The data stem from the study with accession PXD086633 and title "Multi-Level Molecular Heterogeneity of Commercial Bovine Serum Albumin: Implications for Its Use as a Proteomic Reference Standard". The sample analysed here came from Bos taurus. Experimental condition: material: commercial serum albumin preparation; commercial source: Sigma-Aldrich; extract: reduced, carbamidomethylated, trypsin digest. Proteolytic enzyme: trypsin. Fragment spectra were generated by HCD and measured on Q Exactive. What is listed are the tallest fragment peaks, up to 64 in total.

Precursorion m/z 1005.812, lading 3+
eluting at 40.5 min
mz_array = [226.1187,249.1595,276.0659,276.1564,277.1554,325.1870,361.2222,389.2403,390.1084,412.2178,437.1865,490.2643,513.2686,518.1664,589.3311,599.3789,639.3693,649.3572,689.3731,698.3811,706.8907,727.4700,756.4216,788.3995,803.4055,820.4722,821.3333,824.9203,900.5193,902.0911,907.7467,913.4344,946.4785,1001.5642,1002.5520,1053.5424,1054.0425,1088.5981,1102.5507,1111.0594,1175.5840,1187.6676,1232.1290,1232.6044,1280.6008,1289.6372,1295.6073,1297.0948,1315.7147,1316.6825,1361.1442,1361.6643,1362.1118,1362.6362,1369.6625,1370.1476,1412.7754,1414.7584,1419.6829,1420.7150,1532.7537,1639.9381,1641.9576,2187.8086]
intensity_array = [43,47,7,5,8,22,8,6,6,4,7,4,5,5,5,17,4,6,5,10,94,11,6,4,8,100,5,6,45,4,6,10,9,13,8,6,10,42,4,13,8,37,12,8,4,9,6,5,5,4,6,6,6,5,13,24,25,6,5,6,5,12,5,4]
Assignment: YIC[Carbamidomethyl]DNQDTISSK[Carboxymethyl]LKEC[Carbamidomethyl]C[Carbamidomethyl]DKPLLEK
Certainty: 0.30
Alternatives: something else (prob. 0.70)
Precursor neutral mass: 3014.414 Da
What each peak is:
276.1564  y2
389.2403  y3
599.3789  y5
727.4700  y6
1419.6829  y11
1054.0425  y17^2+
1175.5840  y19^2+
1232.6044  y20^2+
1370.1476  y22^2+
277.1554  b2
437.1865  b3
1102.5507  y18-H2O^2+
1361.1442  y22-H2O^2+
1362.1118  b22-NH3^2+
249.1595  a2
390.1084  int C[Carbamidomethyl]DN
518.1664  int C[Carbamidomethyl]DNQ